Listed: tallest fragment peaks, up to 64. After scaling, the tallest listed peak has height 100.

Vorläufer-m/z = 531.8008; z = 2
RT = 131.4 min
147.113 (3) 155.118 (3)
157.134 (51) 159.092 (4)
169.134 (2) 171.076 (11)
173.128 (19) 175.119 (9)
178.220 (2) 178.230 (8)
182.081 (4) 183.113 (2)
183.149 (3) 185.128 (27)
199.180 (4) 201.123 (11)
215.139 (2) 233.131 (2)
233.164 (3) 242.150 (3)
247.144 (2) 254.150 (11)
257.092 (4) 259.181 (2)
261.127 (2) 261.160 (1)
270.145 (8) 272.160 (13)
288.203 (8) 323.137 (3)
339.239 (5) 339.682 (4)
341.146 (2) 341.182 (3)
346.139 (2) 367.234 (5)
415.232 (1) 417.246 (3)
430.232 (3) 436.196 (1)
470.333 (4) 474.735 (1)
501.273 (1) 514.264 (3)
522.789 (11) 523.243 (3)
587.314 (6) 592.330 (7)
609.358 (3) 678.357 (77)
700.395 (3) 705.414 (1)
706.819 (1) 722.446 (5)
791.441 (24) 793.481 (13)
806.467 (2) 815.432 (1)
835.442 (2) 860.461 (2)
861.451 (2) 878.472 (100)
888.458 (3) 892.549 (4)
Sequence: ALSIFNELR (confidence 99%)
PTMs: none
Elemental formula: C48H79N13O14
Calculated monoisotopic mass: 1061.5869 Da
Error: +0.1 ppm
Cleavages seen: 6 of 8
Protein match: Cell division cycle protein 23 homolog (Cdc23, Q8BGZ4)
Taxon: Mus musculus
Order taken from the database: A1-L2, F5-N6
Peak assignments:
ion	m/z
y1	175.119
y2	288.203
y3	417.246
y5	678.357
y5 2+	339.682
y6	791.441
y7	878.472
b2	185.128
b3	272.160
y4-NH3	514.264
y7-H2O	860.461
y7-NH3	861.451
b3-H2O	254.150
b4-H2O	367.234
a2	157.134
internal LS-CO	173.128
internal LS-H2O	183.113
internal LS	201.123
internal IF-CO	233.164
internal IF	261.160

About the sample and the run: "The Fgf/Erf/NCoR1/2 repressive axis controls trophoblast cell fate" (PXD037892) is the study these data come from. Organism(s): Mus musculus. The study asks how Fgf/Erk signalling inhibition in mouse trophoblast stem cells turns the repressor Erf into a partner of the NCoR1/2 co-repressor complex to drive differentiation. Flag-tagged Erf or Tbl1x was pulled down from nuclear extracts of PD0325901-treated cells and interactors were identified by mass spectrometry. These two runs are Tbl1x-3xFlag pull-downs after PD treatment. Recorded for this sample: strain: TSGFP trophoblast stem cell line; material: trophoblast stem cells; genotype: Tbl1x-3xFlag overexpression; treatment: PD0325901; dose: 3 µM; extract: anti-FLAG co-immunoprecipitation of nuclear extract, on-bead digest; method: Orbitrap Fusion Lumos. Digestion: trypsin. Fragmentation type: HCD.